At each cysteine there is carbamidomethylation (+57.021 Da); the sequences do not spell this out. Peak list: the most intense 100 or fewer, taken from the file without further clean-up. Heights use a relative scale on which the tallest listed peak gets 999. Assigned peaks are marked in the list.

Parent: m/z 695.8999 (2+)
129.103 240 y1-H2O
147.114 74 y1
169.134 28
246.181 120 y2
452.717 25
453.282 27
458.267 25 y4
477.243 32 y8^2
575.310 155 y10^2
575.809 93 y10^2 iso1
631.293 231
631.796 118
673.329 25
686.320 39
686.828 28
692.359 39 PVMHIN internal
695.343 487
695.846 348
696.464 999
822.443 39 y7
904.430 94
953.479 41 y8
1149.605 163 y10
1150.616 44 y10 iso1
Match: KLPVMHINPDVK (0.99)
Modifications: none; Precursor error: +3.6 ppm; Intensity explained: 30%; Observed mass: 1389.785 Da

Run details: The origin of the sample is Brucella abortus. Cells were washed, sonicated in lysis buffer, then proteins were reduced, alkylated and trypsin-digested in solution. Nano-LC C18, 195 min gradient, Q Exactive HF, data-dependent top-15 HCD, label-free quantification with Proteome Discoverer/SEQUEST. Conditions of this sample: strain: 104-M; material: cells. Protein digestion was performed with trypsin.